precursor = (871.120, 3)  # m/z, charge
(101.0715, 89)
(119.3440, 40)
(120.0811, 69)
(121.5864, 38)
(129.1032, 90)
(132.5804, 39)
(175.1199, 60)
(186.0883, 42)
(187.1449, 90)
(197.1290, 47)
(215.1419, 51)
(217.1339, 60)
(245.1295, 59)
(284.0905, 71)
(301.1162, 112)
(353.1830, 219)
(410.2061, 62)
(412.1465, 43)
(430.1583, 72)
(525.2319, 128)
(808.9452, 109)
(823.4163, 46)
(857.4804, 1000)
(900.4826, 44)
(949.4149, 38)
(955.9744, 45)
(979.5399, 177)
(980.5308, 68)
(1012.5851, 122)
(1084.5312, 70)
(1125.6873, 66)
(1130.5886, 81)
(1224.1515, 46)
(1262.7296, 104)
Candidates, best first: {"(pyro)-QIQGDEPFPPAWHISVELAQPLR": "high, 90%"}
Modified residues: cyclisation to pyroglutamate on the N-terminus
Backbone bonds with an ion: 8 of 22
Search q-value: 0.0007
Protein: Bifunctional purine biosynthesis protein PurH (purH, A0A1M6IV41)
Protein positions: 189-211
Explained peaks: 101.0715 = imm. Q; 120.0811 = imm. F; 175.1199 = y1; 186.0883 = internal QG; 197.1290 = a2; 217.1339 = internal PF-CO; 245.1295 = internal PF; 301.1162 = internal QGD; 353.1830 = b3; 410.2061 = b4; 430.1583 = internal QGDE; 525.2319 = b5; 857.4804 = y15++; 979.5399 = y17++; 1012.5851 = y9; 1262.7296 = y11

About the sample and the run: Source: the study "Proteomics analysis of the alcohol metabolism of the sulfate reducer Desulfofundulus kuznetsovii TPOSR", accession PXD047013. Origin (species): Desulfofundulus sp. TPOSR. Recorded for this sample: strain: TPOSR (DSM 110707); genome: GCF_011393055.1; material: cells; treatment: lactate (20 mM) as electron donor; time: mid-exponential phase. The protease used was trypsin. Measured on Orbitrap Exploris 480 (HCD).